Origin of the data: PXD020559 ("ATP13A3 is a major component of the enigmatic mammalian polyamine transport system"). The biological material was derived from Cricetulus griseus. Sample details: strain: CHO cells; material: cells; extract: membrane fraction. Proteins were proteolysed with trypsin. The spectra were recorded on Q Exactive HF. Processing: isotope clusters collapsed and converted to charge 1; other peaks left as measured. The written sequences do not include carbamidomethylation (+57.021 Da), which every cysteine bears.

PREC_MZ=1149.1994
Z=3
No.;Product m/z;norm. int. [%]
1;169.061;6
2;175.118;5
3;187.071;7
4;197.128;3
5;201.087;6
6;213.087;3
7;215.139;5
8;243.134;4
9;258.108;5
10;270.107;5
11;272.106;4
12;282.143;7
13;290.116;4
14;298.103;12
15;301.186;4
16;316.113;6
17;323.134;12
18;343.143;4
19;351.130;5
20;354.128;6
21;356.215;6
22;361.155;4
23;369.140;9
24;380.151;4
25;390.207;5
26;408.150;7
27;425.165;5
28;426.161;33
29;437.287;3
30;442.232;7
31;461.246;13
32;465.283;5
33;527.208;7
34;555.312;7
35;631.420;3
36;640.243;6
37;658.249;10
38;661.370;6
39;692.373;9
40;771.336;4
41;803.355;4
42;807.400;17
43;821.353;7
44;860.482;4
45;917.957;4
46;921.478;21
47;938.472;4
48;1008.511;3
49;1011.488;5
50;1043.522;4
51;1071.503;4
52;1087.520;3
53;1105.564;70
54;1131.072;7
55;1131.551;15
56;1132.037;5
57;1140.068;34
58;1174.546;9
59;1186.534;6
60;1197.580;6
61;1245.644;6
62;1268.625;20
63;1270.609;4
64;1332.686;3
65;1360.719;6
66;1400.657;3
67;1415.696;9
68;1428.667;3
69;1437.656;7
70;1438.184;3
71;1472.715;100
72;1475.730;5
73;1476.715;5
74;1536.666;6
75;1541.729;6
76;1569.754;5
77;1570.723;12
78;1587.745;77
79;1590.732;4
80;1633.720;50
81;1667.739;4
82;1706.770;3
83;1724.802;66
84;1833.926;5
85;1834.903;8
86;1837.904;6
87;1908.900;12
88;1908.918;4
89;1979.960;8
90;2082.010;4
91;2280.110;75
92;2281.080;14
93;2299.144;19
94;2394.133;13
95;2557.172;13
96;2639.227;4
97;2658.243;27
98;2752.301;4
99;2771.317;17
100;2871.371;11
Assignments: 175.118 (y1), 390.207 (y3), 461.246 (y4), 921.478 (y8), 1008.511 (y9), 1105.564 (y10), 1268.625 (y11), 1415.696 (y12), 1472.715 (y13), 2871.371 (y26), 187.071 (b2), 316.113 (b3), 807.400 (y7-NH3), 2639.227 (y24-H2O), 169.061 (b2-H2O), 298.103 (b3-H2O), 369.140 (b4-H2O), 426.161 (b5-H2O), 658.249 (b7-H2O), 771.336 (b8-H2O), 1570.723 (b30-NH3^2+), 258.108 (int(GEA)), 272.106 (int(GMT-H2O)), 282.143 (int(PSP)), 290.116 (int(GMT)), 361.155 (int(AGMT)), 442.232 (int(PTTAA)), 555.312 (int(PTTAAL))
Best match: EGEAGMTLTYDPTTAALHNGFYPSPYSIATNR (90%)
Theoretical neutral mass: 3444.5932 Da
Error: -4.9 ppm
Matched intensity: 36%
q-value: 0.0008
From protein: RNA-binding motif, single-stranded-interacting protein 1 (Rbms1, G3H8K3)
Residues: 247-278
Species: Cricetulus griseus
Observed mass: 3444.576 Da
Order not shown by the fragments: E1-G2, A4-M6, T7-N19, P25-I28, T30-N31